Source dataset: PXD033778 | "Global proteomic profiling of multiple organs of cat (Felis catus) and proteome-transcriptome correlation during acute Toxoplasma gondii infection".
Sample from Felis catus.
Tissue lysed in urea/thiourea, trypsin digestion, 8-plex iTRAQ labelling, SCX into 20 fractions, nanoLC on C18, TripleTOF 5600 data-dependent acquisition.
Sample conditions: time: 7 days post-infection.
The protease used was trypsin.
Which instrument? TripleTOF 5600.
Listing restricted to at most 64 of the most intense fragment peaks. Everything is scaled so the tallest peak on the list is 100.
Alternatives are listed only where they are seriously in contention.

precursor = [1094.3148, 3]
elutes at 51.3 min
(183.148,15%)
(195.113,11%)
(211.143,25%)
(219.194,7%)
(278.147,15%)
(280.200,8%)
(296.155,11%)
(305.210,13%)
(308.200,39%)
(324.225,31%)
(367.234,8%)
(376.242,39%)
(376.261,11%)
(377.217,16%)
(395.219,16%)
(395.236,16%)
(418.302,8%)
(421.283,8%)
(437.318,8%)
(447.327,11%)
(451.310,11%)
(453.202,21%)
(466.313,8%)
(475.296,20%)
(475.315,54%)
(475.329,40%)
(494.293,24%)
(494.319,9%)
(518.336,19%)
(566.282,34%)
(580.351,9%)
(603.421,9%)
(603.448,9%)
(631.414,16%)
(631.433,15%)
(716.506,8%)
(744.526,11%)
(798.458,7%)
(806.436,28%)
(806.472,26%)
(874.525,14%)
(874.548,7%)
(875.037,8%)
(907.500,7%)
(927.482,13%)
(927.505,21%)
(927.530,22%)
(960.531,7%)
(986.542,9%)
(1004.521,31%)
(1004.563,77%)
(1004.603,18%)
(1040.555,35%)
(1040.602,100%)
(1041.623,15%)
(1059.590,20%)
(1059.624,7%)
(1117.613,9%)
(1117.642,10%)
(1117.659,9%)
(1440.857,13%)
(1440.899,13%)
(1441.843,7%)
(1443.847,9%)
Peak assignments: 1040.602 b7 | 1004.563 y6 | 475.315 b2 | 376.242 b1 | 566.282 int PPEEI | 324.225 int IPL | 806.472 y4 | 494.293 int PPTVV | 927.505 b6 | 395.219 y4-NH3++ | 631.414 int PPIPLL | 874.525 y13++ | 305.210 tag ion | 1440.857 y10 | 451.310 y1 | 447.327 a2 | 1117.642 y7 | 580.351 y2 | 986.542 y6-H2O | 798.458 b5 | 907.500 y5
Candidate peptides:
  [+304.2054]-AVPPEEIPPTVVPPIPLLLPTPEEK[+304.2054] (99%)
Modified residues: an iTRAQ 8-plex tag on the N-terminus and an iTRAQ 8-plex tag on K25
Theoretical neutral mass: 3279.9195 Da
Error: +0.9 ppm
Bond coverage: 13 of 24
From protein: Titin (TTN, A0ABI8A553)
Species: Felis catus
Observed mass: 3279.923 Da
Order taken from the database: P3-E5, P8-V12, P13-I15, P16-L18, P22-E23